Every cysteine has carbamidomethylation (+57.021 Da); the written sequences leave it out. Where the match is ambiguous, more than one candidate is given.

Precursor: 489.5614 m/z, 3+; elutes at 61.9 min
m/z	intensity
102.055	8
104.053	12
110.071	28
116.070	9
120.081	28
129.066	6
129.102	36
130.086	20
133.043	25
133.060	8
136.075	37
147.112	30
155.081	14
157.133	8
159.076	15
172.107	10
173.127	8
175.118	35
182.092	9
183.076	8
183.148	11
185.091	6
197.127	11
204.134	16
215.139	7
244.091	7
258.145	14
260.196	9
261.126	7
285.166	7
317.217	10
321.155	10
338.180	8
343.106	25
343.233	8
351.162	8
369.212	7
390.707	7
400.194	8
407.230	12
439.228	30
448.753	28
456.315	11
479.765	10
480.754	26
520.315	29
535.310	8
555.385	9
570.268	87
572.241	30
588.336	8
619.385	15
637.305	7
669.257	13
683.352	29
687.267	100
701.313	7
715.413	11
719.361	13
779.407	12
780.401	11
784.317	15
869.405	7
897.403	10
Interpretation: RQN(deam)GDDPLMTYR
Confidence: very strong, 98%
Runners-up: none found
PTMs: deamidation on N3; Formula: C60H95N19O22S; Error: +0.3 ppm; Explained intensity: 43%; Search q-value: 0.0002; Taxon: Mus musculus; Precursor neutral mass: 1465.662 Da
Annotation: b6 (687.27), y4 (570.27), immonium Y (136.08), y1 (175.12), y3 (439.23), b5 (572.24), y5 (683.35), b7 (784.32), b6-H2O (669.26), immonium M (104.05), y6 (780.40), y2-NH3 (321.16), b8 (897.40), b3 (400.19), y2 (338.18), int(QN(deam)) (244.09), a8 (869.41), b2 (285.17), y6++ (390.71)

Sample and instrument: Source organism: Mus musculus. Sample conditions: strain: Pkd1 flox/flox; Pax8rtTA; TetOCre; material: primary kidney cell culture; extract: anti-Anks3 immunoprecipitate, 75 kDa gel band. The proteins were cleaved with trypsin. The instrument used was Q Exactive Plus.